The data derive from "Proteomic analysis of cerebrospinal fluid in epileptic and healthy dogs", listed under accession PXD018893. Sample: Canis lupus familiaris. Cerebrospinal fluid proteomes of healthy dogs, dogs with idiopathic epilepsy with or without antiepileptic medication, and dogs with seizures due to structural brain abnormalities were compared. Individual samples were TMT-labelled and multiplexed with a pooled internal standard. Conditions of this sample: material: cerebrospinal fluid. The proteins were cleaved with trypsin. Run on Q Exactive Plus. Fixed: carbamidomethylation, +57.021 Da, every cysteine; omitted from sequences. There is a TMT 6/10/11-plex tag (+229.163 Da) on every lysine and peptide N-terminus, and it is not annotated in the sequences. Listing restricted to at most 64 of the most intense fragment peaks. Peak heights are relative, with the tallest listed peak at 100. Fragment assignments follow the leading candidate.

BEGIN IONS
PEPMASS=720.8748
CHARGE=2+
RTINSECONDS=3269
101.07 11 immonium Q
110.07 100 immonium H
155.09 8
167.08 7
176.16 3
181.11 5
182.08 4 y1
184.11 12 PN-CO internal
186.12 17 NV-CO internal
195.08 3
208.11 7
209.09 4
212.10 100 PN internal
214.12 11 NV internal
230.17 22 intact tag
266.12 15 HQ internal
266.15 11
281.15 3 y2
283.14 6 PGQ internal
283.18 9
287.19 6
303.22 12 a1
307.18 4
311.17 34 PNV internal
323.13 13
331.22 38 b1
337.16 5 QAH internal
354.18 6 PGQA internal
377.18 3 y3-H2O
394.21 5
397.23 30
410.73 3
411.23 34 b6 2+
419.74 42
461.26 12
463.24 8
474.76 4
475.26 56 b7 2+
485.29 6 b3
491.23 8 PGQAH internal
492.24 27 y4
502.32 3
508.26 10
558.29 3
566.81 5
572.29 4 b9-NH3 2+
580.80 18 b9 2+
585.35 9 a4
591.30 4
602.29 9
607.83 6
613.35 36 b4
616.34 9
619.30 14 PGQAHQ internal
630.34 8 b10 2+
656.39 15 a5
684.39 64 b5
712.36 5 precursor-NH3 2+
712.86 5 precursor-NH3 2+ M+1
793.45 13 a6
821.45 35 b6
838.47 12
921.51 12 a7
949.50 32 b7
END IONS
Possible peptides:
1. TPGQAHQPNVY 99%
Elemental formula: C61[13C]4H98N17[15N]O19
Theoretical neutral mass: 1439.7360 Da
Cleavages seen: 8 of 10
Neutral mass: 1439.735 Da
Peptide ends: one end was not made by the enzyme
Order taken from the database: P2-G3, P8-N9